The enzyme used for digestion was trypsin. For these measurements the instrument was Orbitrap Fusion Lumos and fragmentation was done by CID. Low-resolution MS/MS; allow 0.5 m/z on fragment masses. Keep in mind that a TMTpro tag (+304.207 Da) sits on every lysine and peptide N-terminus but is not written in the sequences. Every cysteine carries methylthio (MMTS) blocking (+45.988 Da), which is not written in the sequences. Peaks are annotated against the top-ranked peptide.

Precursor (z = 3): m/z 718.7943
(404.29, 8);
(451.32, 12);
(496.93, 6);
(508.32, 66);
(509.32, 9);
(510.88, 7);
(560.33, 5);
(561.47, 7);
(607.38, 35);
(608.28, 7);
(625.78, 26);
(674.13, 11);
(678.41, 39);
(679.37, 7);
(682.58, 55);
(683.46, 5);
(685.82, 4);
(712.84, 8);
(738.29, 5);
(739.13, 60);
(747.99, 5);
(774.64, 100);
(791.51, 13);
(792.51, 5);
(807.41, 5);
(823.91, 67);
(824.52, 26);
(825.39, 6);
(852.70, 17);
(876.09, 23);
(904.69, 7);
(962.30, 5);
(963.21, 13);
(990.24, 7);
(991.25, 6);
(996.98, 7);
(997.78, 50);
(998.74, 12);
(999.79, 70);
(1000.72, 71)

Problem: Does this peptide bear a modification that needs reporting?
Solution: No modification to report.

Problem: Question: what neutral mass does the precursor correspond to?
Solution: The calculation (m/z − 1.00728) × 3 returns 2153.361 Da.

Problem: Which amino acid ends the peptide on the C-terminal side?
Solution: Lysine (K)

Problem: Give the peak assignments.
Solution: 404.29 [b1], 451.32 [y1], 496.93 [b4++], 508.32 [y2], 509.32 [y2 13C], 560.33 [b3], 561.47 [b5++], 607.38 [y3], 608.28 [y3 13C], 625.78 [b6++], 678.41 [y4], 679.37 [y4 13C], 682.58 [b7++], 712.84 [prec-H2O+++], 739.13 [b8++], 774.64 [b9++], 791.51 [y5], 792.51 [y5 13C], 823.91 [b10++], 852.70 [b11++], 876.09 [y11++], 904.69 [y6]

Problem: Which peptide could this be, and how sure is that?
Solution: VGVKEELLAVGK
Match confidence: confident

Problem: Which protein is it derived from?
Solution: Proliferation marker protein Ki-67 (MKI67, P46013), residues 1032 to 1043.

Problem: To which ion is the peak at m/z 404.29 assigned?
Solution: The annotation at m/z 404.29 is b1, which stands for the first residue (V), charge 1+.

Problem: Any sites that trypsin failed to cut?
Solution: 1 missed: after K4.